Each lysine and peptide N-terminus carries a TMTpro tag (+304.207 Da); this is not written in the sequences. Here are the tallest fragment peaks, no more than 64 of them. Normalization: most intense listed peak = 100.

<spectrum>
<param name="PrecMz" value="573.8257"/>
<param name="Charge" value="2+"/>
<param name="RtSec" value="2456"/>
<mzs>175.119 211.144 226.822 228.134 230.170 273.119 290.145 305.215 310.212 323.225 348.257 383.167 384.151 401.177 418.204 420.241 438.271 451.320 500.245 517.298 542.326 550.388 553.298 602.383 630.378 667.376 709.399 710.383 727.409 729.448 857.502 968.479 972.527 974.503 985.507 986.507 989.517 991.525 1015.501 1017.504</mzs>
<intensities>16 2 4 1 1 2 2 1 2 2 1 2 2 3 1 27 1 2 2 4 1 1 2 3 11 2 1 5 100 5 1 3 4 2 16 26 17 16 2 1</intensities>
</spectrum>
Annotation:
* 175.119 = y1
* 211.144 = int PI
* 228.134 = int VQ
* 273.119 = y2-NH3
* 290.145 = y2
* 305.215 = intact tag
* 310.212 = int PIV
* 401.177 = y3-NH3
* 418.204 = y3
* 420.241 = b1
* 438.271 = int PIVQ
* 500.245 = y4-NH3
* 517.298 = b2
* 553.298 = int PIVQD
* 602.383 = a3
* 630.378 = b3
* 709.399 = y6-H2O
* 710.383 = y6-NH3
* 727.409 = y6
* 729.448 = b4
* 857.502 = b5
* 972.527 = b6
Peptide matches:
1. DPIVQDR, confident, 99%
Formula: C43[13C]7H84N12[15N]2O16 | Calculated monoisotopic mass: 1145.6365 Da | Precursor error: +0.3 ppm | Bond coverage: 6 of 6 | Source protein: peptidylprolyl isomerase (ppiD, Q6MRQ5) | Species: Bdellovibrio bacteriovorus

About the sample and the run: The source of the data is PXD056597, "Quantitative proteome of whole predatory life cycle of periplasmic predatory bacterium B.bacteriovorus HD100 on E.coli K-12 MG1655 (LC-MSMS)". Material from Bdellovibrio bacteriovorus HD100 was analysed. The sample: strain: HD100 and K-12 MG1655; material: cell pellet; genotype: wild type; medium: Ca/HEPES buffer. Protein cleavage by trypsin. Measurements were performed with Orbitrap Fusion Lumos as the instrument.